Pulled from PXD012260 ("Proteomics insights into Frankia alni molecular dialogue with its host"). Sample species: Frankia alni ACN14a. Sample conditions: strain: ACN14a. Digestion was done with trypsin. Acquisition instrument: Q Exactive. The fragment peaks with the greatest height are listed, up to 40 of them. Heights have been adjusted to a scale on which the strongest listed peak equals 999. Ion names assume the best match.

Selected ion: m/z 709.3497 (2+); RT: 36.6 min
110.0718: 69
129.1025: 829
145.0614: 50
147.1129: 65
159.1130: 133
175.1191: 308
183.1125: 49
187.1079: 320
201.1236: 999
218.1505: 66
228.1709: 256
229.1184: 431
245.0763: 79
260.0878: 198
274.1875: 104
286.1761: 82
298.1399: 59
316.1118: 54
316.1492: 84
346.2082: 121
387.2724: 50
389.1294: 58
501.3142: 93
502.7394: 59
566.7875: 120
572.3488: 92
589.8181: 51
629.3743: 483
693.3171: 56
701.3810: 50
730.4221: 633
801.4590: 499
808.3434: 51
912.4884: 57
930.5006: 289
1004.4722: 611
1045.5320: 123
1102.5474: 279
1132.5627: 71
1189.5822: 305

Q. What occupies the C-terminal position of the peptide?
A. It is arginine (R).

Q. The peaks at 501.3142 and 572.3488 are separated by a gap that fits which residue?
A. Spacing 71.0346 -> alanine (A), residue mass 71.0371.

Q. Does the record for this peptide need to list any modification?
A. Modifications to report: none.

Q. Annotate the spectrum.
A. 145.0614 = internal-SG, 175.1191 = y1, 201.1236 = a2, 229.1184 = b2, 245.0763 = internal-DE, 260.0878 = internal-SGD, 274.1875 = y2, 298.1399 = b3-H2O, 316.1118 = internal-DEA, 316.1492 = b3, 387.2724 = y3, 389.1294 = internal-SGDE, 501.3142 = y4, 572.3488 = y5, 629.3743 = y6, 730.4221 = y7, 801.4590 = y8, 912.4884 = y9-H2O, 930.5006 = y9, 1045.5320 = y10, 1102.5474 = y11, 1189.5822 = y12

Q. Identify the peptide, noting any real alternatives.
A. DLSGDEATGANIVR - 0.99

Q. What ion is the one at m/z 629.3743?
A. The ion y6 gives the peak at m/z 629.3743; it corresponds to the last 6 residues (GANIVR), charge 1+.